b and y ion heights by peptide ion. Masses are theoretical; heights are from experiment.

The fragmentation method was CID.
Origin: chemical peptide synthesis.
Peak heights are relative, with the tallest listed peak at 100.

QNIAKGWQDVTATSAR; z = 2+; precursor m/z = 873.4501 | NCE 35
356.193 7 b3
410.712 7 y8^2
606.321 20 y6
660.339 20 y12^2
695.857 13 y13^2
705.389 33 y7
752.399 47 y14^2
809.421 7 y15^2
820.416 13 y8
948.474 20 y9
1041.511 13 b9
1134.554 20 y10
1191.575 100 y11
1319.670 20 y12
1390.707 13 y13

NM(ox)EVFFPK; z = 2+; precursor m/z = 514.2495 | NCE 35
244.166 72 y2
262.086 32 b2
269.655 4 y4^2
391.128 67 b3
457.228 23 y7^2
490.197 32 b4
538.302 48 y4
637.371 59 y5
766.413 100 y6
784.333 56 b6
881.386 7 b7
913.449 2 y7

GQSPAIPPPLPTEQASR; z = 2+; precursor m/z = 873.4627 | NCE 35
548.293 1 y10^2
554.293 25 b6
596.820 14 y11^2
651.346 1 b7
737.407 7 y14^2
780.923 2 y15^2
788.390 4 y7
958.536 1 b10
998.527 1 y9
1095.579 3 y10
1192.632 100 y11

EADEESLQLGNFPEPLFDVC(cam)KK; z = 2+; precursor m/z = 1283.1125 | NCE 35
435.238 5 y3
445.157 2 b4
534.307 16 y4
574.199 3 b5
649.334 11 y5
661.231 2 b6
774.315 5 b7
775.887 2 y13^2
796.402 14 y6
832.429 3 y14^2
896.459 3 y15^2
902.374 7 b8
909.486 2 y7
953.001 6 y16^2
996.517 27 y17^2
1006.539 72 y8
1015.458 14 b9
1061.038 10 y18^2
1072.479 3 b10
1125.559 48 y19^2
1135.582 6 y9
1183.073 6 y20^2
1186.522 6 b11
1210.060 5 b21^2
1218.591 9 y21^2
1232.634 100 y10
1333.591 19 b12
1379.703 36 y11
1430.643 1 b13
1493.746 14 y12
1550.767 72 y13
1559.686 8 b14
1663.851 33 y14
1769.823 2 b16
1791.910 12 y15
1904.994 2 y16
1916.891 2 b17
1992.026 2 y17

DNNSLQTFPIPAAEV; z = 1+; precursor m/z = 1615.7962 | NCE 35
486.256 31 y5
544.236 3 b5
672.295 1 b6
696.393 100 y7
773.342 6 b7
843.461 41 y8
920.411 26 b8
944.509 14 y9
1017.464 1 b9
1072.567 15 y10
1130.548 50 b10
1185.651 4 y11
1272.683 4 y12
1298.638 14 b12
1369.675 12 b13
1386.726 3 y13
1498.717 8 b14
1500.769 5 y14

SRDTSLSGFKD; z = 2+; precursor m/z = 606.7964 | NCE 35
244.140 3 b2
262.140 12 y2
359.167 6 b3
374.185 1 b7^2
377.193 1 y7^2
409.208 3 y3
460.215 4 b4
466.230 6 y4
476.230 7 b9^2
485.230 2 y9^2
540.278 11 b10^2
547.247 6 b5
553.262 9 y5
563.280 6 y10^2
660.331 16 b6
666.346 2 y6
747.363 13 b7
753.378 3 y7
804.385 24 b8
854.425 4 y8
951.453 100 b9
969.452 7 y9

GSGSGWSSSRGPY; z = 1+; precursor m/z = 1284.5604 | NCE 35
492.257 3 y4
532.215 3 b6
579.289 6 y5
619.247 3 b7
666.321 7 y6
706.279 4 b8
753.353 7 y7
793.311 3 b9
939.432 8 y8
949.412 100 b10
996.453 13 y9
1006.434 24 b11
1083.485 9 y10
1103.486 22 b12
1140.507 21 y11
1227.539 4 y12

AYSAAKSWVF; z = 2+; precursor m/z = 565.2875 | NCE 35
166.086 19 y1
235.108 17 b2
265.155 10 y2
322.140 5 b3
369.203 1 y6^2
393.177 5 b4
433.214 6 b8^2
448.237 6 y8^2
451.234 6 y3
464.214 15 b5
482.748 41 b9^2
529.769 7 y9^2
538.266 12 y4
592.309 10 b6
666.361 9 y5
679.341 4 b7
737.398 13 y6
808.435 7 y7
865.420 26 b8
895.467 36 y8
964.489 100 b9

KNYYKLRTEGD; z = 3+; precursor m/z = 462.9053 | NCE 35
134.045 3 y1
191.066 6 y2
345.674 6 y6^2
405.729 3 b6^2
406.208 6 b3
409.722 4 y7^2
421.157 3 y4
483.780 1 b7^2
491.254 6 y8^2
534.303 6 b8^2
569.272 7 b4
572.785 35 y9^2
577.258 13 y5
598.825 9 b9^2
627.336 24 b10^2
629.807 100 y10^2
690.342 19 y6
697.367 4 b5
818.437 3 y7
981.500 1 y8